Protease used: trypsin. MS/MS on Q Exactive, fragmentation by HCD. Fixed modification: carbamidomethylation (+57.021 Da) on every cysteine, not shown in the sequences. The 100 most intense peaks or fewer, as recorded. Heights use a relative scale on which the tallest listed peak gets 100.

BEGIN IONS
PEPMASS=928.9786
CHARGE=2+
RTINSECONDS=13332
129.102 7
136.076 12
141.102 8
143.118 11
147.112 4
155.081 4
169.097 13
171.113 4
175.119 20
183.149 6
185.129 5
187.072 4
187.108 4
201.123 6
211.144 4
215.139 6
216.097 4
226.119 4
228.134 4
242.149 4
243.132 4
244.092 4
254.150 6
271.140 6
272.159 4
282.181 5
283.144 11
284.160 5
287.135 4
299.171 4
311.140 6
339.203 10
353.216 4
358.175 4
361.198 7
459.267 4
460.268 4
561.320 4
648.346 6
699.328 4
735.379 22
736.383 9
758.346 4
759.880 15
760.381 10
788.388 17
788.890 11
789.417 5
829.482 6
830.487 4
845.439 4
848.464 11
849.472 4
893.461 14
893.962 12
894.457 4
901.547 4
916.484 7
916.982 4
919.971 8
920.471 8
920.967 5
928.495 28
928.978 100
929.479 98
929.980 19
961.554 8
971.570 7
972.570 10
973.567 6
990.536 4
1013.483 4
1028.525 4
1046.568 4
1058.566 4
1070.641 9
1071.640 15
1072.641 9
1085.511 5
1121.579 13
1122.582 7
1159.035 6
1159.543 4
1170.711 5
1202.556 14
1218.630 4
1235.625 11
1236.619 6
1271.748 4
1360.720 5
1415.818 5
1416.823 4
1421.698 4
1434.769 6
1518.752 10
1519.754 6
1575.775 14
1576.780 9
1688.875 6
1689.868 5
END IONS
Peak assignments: 175.119 y1 +R, 361.198 y2 +W, 561.320 y4 +TV, 648.346 y5 +S, 735.379 y6 +S, 848.464 y7 +I, 961.554 y8 +L, 1121.579 y9 +C, 1235.625 y10 +N, 1421.698 y11 +W, 1518.752 y12 +P, 759.880 y12++, 1575.775 y13 +G, 788.388 y13++, 893.461 y15++ +PI, 169.097 b2 +AP, 282.181 b3 +I, 339.203 b4 +G, 141.102 a2, 919.971 precursor-H2O++, 928.978 precursor++, 143.118 internal IG-CO, 155.081 internal GP, 171.113 internal IG, 183.149 internal PI-CO, 201.123 internal IS, 211.144 internal PI, 736.383 y6 13C, 760.381 y12++ 13C, 788.890 y13++ 13C, 849.472 y7 13C, 893.962 y15++ 13C, 894.457 y15++ 13C2, 920.471 precursor-H2O++ 13C, 920.967 precursor-H2O++ 13C2, 929.479 precursor++ 13C, 929.980 precursor++ 13C2, 1122.582 y9 13C, 1236.619 y10 13C, 1519.754 y12 13C, 1576.780 y13 13C
First choice: APIGPWNCLISSTVWR
Certainty: near certain
Modifications: only the fixed ones
Elemental formula: C85H129N23O22S
Precursor error: +1.3 ppm
Backbone bonds with an ion: 14 of 15
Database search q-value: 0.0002
Observed mass: 1855.943 Da
Residues the ladder does not order: T13-V14